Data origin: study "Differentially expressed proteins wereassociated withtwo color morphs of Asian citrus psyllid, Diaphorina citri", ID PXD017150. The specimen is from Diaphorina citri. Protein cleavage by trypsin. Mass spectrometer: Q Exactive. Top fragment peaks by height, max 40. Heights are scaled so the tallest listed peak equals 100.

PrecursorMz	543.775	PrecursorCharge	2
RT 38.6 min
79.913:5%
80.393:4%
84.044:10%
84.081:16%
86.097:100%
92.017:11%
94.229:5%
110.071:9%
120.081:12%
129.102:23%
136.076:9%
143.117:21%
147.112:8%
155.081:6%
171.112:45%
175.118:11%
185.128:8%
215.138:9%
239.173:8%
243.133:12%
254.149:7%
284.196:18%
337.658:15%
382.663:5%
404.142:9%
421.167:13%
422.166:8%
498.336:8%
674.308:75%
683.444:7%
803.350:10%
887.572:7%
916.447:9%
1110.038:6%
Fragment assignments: y_1 at 175.118, y_3 at 421.167, y_6 at 674.308, y_6^2 at 337.658, y_7 at 803.350, b_2 at 171.112, b_3 at 284.196, y_3-NH3 at 404.142, a_2 at 143.117, internal PG at 155.081, internal AI at 185.128, internal IE-CO at 215.138, internal IE at 243.133, internal PGV at 254.149, Imm-E-H2O at 84.044, Imm-L/I at 86.097
Plausible peptides:
1) VAIEPGVPC(+45.99)R: confident
Mods: methylthio (MMTS) blocking on C9
Chemical formula: C46H79N13O13S2
Calculated monoisotopic mass: 1085.5362 Da
Share of listed intensity explained: 70%
Bond coverage: 5 of 9
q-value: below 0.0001
Measured neutral mass: 1085.535 Da
Residues the ladder does not order: V1-A2, P5-V7, P8-C9